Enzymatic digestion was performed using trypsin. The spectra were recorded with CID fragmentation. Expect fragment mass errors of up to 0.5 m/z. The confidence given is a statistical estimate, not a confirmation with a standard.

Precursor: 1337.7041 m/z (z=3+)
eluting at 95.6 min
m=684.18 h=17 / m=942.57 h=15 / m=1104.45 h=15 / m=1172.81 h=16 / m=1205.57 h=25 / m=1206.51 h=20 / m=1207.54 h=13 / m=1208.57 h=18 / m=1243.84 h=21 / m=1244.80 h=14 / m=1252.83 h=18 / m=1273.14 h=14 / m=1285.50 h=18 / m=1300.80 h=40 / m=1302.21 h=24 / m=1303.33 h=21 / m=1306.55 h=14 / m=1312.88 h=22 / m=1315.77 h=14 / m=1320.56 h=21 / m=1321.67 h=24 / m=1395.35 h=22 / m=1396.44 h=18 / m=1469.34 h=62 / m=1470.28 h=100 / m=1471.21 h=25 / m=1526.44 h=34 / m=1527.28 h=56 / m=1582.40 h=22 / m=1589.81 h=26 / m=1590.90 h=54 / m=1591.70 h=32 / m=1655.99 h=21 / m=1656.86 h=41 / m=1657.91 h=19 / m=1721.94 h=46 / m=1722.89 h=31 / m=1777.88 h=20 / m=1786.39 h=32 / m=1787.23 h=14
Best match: QLTVQMMQNPQILAALQERLDGLVDTPTGYIESLPK [fairly confident, 90%]
Modifications: none
Calculated monoisotopic mass: 4010.0857 Da
Matched intensity: 27%
Bond coverage: 10 of 35
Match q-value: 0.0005
Observed mass: 4010.090 Da
Ions assigned: y10+ at 1104.45; y11+ at 1205.57; y12+ at 1320.56; y15+ at 1589.81; y21++ at 1172.81; y22++ at 1208.57; y23++ at 1243.84; y27++ at 1469.34; y28++ at 1526.44; y30++ at 1655.99; b6-NH3+ at 684.18; y11+ isotope at 1206.51